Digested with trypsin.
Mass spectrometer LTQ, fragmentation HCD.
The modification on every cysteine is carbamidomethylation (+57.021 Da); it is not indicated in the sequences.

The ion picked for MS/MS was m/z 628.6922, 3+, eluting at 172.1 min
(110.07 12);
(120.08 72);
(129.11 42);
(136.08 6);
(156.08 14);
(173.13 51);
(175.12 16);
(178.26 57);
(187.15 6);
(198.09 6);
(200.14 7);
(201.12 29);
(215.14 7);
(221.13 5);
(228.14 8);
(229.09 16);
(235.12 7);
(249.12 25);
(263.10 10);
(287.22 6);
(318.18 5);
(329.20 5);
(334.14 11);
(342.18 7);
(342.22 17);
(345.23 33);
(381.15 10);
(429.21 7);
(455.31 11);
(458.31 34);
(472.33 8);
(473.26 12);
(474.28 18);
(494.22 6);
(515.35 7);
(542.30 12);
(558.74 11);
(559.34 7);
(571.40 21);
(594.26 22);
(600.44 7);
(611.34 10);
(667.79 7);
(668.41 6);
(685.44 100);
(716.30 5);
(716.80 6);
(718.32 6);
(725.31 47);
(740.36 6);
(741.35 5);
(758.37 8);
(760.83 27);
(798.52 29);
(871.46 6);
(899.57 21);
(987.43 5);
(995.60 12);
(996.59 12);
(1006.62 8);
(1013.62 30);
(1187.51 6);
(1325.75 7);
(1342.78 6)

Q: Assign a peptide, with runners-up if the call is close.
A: TVNNIDTLNTLNLLGLR
Confidence in the match: 0.99

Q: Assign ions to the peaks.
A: 173.13 [a2], 175.12 [y1], 187.15 [int. TL-CO], 200.14 [int. NI-CO], 201.12 [b2], 215.14 [int. TL], 228.14 [int. NI], 229.09 [int. NN], 342.18 [int. NNI], 345.23 [y3], 429.21 [b4], 458.31 [y4], 542.30 [b5], 571.40 [y5], 668.41 [y6-NH3], 685.44 [y6], 740.36 [b7-H2O], 741.35 [b7-NH3], 758.37 [b7], 798.52 [y7], 871.46 [b8], 899.57 [y8], 995.60 [y9-H2O], 996.59 [y9-NH3], 1013.62 [y9], 1325.75 [y12-NH3], 1342.78 [y12]

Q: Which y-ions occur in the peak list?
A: y1, y3, y4, y5, y6, y7, y8, y9 and y12.

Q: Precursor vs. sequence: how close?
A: A theoretical m/z of 628.6898 puts the error at +3.8 ppm.

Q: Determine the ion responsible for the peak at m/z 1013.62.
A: What appears at m/z 1013.62 is y9, namely the last 9 residues (NTLNLLGLR), charge 1+.

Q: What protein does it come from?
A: Sensory box/GGDEF family protein (RHE_CH02645, Q2K6X0), residues 422 to 438.